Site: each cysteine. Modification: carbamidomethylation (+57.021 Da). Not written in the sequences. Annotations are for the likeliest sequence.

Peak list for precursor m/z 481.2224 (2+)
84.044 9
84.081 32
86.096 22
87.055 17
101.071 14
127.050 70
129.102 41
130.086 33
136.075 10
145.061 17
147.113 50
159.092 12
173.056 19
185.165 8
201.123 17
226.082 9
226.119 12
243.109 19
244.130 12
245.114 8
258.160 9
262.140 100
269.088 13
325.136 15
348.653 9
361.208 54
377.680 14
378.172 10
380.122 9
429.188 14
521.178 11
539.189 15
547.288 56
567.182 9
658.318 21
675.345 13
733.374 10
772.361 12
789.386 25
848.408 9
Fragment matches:
- Q-NH3 immonium, 84.044
- K-NH3 immonium, 84.081
- N immonium, 87.055
- Q immonium, 101.071
- y1-H2O, 129.102
- y1-NH3, 130.086
- a2, 145.061
- y1, 147.113
- W immonium, 159.092
- b2, 173.056
- NQ internal, 243.109
- y2-H2O, 244.130
- y2-NH3, 245.114
- y2, 262.140
- b3-H2O, 269.088
- y3, 361.208
- NQW internal, 429.188
- y4, 547.288
- y5-NH3, 658.318
- y5, 675.345
- y6-NH3, 772.361
- y6, 789.386
Match: GDNQWVDK
ID confidence: 0.99
Molecular formula: C41H60N12O15 | Error: +0.1 ppm | Explained intensity: 69% | Bonds covered: 6 of 7 | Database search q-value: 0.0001 | Taxon: Pisum sativum

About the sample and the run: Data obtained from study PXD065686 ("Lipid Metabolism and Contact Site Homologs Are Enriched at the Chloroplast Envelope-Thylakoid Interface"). The sample was taken from Lathyrus oleraceus. Sample conditions: material: chloroplast membrane fraction; extract: sucrose gradient membrane fraction, in-gel tryptic digest. Digestion protease: trypsin. These spectra were measured on Orbitrap Eclipse.